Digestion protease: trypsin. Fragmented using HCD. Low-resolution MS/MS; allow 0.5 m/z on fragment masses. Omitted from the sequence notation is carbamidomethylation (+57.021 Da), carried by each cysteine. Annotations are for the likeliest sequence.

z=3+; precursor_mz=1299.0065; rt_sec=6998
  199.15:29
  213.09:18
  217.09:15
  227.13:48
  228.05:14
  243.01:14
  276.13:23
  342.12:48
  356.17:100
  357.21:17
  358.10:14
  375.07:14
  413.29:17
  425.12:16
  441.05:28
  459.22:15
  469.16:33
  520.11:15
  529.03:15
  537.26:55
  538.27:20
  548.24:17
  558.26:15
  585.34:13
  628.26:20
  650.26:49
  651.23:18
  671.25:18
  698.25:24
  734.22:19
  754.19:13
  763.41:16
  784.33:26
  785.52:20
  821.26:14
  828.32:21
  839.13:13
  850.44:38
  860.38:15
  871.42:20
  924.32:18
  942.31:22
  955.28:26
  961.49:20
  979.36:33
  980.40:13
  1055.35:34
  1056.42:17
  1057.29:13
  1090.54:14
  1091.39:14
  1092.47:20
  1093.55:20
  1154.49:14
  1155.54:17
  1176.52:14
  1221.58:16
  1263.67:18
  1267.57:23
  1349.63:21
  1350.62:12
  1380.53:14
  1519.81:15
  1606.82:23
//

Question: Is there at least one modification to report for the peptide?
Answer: Yes, this peptide carries oxidation on M11 and oxidation on M13.

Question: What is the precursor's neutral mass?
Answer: Result 3893.998 Da; calc: (m/z − 1.00728) × 3.

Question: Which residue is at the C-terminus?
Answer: K, that is, lysine.

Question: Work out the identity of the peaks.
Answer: b(3)+ (356.17), y(4)+ (537.26), y(5)+ (650.26), b(2)+ (227.13), y(7)+ (850.44), b(4)+ (469.16), y(8)+ (979.36), a(2)+ (199.15), b(7)+ (784.33), y(2)+ (276.13), y(14)+ (1606.82), y(11)+ (1349.63), y(9)+ (1092.47), y(8)-H2O+ (961.49), y(4)+ 13C (538.27), b(8)+ (871.42), y(5)+ 13C (651.23), b(12)+ (1263.67), b(3)+ 13C (357.21), b(5)-H2O+ (548.24), y(6)+ (763.41), y(13)+ (1519.81), b(11)+ (1176.52), y(8)+ 13C (980.40), y(11)+ 13C (1350.62)

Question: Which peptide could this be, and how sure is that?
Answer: ILELPFASGTM[Oxidation]SM[Oxidation]LVLLPDEVSGLEQLESIINFEK
How sure: 0.95

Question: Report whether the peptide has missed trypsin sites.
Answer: Count: 0.

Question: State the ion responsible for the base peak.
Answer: m/z 356.17 is assigned as b(3)+, that is, the first 3 residues (ILE), charge 1+.